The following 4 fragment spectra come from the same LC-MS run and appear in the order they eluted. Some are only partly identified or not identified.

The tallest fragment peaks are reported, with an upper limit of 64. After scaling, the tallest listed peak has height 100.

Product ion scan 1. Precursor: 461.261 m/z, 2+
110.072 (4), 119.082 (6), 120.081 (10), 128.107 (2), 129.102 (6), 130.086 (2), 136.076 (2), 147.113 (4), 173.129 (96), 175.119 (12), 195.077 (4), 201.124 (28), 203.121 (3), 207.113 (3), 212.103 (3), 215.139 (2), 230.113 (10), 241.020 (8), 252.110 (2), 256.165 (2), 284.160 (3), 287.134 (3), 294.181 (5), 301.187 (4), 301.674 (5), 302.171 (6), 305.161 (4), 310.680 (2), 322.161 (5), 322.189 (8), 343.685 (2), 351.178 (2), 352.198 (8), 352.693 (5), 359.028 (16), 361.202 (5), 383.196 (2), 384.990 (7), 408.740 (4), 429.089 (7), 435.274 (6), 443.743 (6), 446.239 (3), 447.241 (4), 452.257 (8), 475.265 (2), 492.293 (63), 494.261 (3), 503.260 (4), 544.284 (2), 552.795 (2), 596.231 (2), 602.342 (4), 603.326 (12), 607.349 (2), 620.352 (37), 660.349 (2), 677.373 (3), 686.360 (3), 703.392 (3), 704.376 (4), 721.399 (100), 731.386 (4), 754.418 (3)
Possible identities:
1. SLTQGLFR | 99%
Molecular formula: C41H68N12O12 | Calculated mass: 920.5080 Da | Share of listed intensity explained: 76% | Backbone bonds with an ion: 6 of 7 | Protein's organism: Homo sapiens
Peak annotations: {"120.081": "imm(F)", "173.129": "a(2)", "175.119": "y(1)", "201.124": "b(2)", "212.103": "internal TQ-H2O", "215.139": "internal LT", "230.113": "internal TQ", "284.160": "b(3)-H2O", "287.134": "internal TQG", "302.171": "b(3)", "305.161": "y(2)-NH3", "310.680": "y(5)^2", "322.189": "y(2)", "352.198": "y(6)-H2O^2", "352.693": "y(6)-NH3^2", "361.202": "y(6)^2", "408.740": "y(7)-H2O^2", "435.274": "y(3)", "446.239": "internal QGLF", "452.257": "prec-H2O^2", "475.265": "y(4)-NH3", "492.293": "y(4)", "603.326": "y(5)-NH3", "620.352": "y(5)", "703.392": "y(6)-H2O", "704.376": "y(6)-NH3", "721.399": "y(6)"}

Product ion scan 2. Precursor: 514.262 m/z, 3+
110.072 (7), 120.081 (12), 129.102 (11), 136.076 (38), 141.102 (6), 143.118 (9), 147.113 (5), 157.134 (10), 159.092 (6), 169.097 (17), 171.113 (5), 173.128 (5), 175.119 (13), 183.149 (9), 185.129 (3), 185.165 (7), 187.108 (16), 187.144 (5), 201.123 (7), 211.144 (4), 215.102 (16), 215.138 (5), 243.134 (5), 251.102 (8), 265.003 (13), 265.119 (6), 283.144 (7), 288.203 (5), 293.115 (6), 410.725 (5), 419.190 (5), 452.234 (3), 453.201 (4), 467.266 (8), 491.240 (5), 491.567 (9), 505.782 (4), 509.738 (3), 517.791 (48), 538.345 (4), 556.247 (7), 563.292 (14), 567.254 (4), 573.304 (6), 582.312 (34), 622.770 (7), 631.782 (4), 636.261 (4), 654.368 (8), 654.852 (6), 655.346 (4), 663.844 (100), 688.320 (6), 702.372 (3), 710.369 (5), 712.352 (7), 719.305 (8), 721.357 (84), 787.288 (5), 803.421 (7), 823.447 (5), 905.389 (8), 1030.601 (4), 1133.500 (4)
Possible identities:
1. VDYETLTRPFSGR | 99%
Molecular formula: C68H105N19O22 | Calculated mass: 1539.7682 Da | Share of listed intensity explained: 61% | Backbone bonds with an ion: 8 of 12 | Protein's organism: Homo sapiens
Peak annotations: {"120.081": "imm(F)", "136.076": "imm(Y)", "175.119": "y(1)", "187.108": "a(2)", "187.144": "internal TL-CO", "215.102": "b(2)", "215.138": "internal TL", "265.119": "internal YE-CO", "293.115": "internal YE", "410.725": "y(7)^2", "467.266": "y(8)^2", "517.791": "y(9)^2", "563.292": "y(5)", "573.304": "y(10)-H2O^2", "582.312": "y(10)^2", "663.844": "y(11)^2", "702.372": "y(6)-NH3", "712.352": "y(12)-H2O^2", "721.357": "y(12)^2", "803.421": "y(7)-NH3"}

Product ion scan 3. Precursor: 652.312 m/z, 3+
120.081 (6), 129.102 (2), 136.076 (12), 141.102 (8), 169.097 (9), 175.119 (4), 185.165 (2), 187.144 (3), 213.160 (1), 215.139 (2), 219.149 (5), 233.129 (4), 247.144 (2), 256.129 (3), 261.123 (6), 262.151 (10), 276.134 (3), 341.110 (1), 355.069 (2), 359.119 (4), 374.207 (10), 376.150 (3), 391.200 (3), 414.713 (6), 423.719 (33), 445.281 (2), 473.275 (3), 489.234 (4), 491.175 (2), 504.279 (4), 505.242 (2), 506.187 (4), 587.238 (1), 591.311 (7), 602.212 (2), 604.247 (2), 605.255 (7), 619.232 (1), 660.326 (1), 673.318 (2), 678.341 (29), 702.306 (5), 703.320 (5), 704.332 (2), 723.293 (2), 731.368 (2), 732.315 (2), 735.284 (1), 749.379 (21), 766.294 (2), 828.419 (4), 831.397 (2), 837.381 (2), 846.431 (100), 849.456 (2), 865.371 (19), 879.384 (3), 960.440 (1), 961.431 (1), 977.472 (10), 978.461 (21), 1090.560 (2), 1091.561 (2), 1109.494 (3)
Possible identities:
1. VFQDDPYLMPASSLESR | 99%
Molecular formula: C86H131N21O29S | Calculated mass: 1953.9142 Da | Share of listed intensity explained: 88% | Backbone bonds with an ion: 12 of 16 | Protein's organism: Homo sapiens
Peak annotations: {"120.081": "imm(F)", "136.076": "imm(Y)", "141.102": "internal PA-CO", "169.097": "internal PA", "175.119": "y(1)", "219.149": "a(2)", "233.129": "internal PY-CO", "247.144": "b(2)", "256.129": "internal PAS", "261.123": "internal PY", "262.151": "y(2)", "276.134": "internal FQ", "359.119": "internal QDD", "374.207": "internal PYL", "376.150": "internal DPY", "414.713": "y(8)-H2O^2", "423.719": "y(8)^2", "489.234": "y(9)^2", "491.175": "internal DDPY", "504.279": "y(4)", "506.187": "internal FQDD", "591.311": "y(5)", "605.255": "b(5)", "660.326": "y(6)-H2O", "678.341": "y(6)", "702.306": "b(6)", "731.368": "y(7)-H2O", "749.379": "y(7)", "828.419": "y(8)-H2O", "837.381": "a(7)", "846.431": "y(8)", "865.371": "b(7)", "960.440": "b(8)-H2O", "961.431": "b(8)-NH3", "977.472": "y(9)", "978.461": "b(8)", "1090.560": "y(10)", "1091.561": "y(10) isotope", "1109.494": "b(9)"}

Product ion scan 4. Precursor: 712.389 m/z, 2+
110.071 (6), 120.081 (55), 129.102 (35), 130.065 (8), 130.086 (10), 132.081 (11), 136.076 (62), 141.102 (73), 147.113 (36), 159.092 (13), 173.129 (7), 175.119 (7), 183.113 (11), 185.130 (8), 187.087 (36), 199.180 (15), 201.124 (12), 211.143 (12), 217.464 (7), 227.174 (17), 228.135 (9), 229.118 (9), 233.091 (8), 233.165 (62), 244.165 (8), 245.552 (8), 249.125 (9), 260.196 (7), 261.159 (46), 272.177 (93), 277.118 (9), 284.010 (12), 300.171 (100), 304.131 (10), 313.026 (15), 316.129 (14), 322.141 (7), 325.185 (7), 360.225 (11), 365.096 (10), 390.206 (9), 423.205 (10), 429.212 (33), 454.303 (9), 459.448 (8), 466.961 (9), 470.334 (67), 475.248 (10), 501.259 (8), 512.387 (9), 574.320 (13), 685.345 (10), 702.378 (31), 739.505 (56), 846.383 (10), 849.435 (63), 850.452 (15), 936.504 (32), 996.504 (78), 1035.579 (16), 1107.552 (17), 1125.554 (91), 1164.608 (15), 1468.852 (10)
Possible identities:
1. [Carbamyl]-VRKFFEVDVNK | 75%
2. other | 25%
Peak annotations: {"120.081": "imm(F)", "129.102": "y(1)-H2O", "130.086": "y(1)-NH3", "147.113": "y(1)", "261.159": "y(2)", "360.225": "y(3)", "475.248": "y(4)", "574.320": "y(5)", "685.345": "y(6)-H2O", "850.452": "b(6)"}

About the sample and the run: Sample species: Homo sapiens. The spectra were recorded with HCD fragmentation.